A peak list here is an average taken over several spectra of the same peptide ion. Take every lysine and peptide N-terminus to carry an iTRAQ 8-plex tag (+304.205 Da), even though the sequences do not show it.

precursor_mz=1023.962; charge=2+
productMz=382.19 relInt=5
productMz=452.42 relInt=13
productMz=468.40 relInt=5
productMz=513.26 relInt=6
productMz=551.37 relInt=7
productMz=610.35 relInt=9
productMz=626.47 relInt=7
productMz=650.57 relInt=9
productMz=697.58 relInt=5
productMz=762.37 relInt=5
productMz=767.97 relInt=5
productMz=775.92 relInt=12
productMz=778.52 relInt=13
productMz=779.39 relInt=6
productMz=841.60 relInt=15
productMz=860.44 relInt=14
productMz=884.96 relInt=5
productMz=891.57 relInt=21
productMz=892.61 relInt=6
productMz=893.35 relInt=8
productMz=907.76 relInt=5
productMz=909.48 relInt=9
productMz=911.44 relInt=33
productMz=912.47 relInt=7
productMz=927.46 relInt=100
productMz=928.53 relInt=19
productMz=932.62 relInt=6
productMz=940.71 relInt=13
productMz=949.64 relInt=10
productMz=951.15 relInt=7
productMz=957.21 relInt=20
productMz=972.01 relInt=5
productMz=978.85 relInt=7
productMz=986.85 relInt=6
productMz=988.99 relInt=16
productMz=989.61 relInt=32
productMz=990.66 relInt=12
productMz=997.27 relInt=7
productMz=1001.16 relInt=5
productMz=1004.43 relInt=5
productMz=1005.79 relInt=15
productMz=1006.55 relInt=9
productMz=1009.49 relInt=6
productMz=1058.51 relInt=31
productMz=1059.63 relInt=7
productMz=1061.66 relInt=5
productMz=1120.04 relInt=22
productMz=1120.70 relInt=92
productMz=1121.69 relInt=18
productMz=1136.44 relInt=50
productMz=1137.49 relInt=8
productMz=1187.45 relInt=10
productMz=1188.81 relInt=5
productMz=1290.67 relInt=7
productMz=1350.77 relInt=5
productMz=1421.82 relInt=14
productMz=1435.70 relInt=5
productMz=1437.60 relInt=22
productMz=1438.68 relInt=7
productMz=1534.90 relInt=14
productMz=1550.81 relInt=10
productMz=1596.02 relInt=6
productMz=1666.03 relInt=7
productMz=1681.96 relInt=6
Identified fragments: {"452.42": "b(1)", "513.26": "y(4)", "610.35": "b(3)", "626.47": "y(5)", "697.58": "b(4)", "860.44": "b(5)", "909.48": "y(8)-18", "927.46": "y(8)", "928.53": "y(8) isotope", "989.61": "b(6)", "990.66": "b(6) isotope", "1058.51": "y(9)", "1059.63": "y(9) isotope", "1120.70": "b(7)", "1121.69": "b(7) isotope", "1187.45": "y(10)", "1350.77": "y(11)", "1421.82": "b(10)", "1437.60": "y(12)", "1438.68": "y(12) isotope", "1534.90": "b(11)", "1681.96": "b(12)"}
Best candidate: FSASYEMPGFLM[Oxidation]SEM
Estimated confidence: 0.95
Lower-ranked matches: nothing close
Calculated monoisotopic mass: 2045.9091 Da | Intensity explained: 51% | Backbone bonds with an ion: 9 of 14

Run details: Material from Arabidopsis thaliana was analysed. Dissociation method: CID. Fragment tolerance: 0.5 m/z.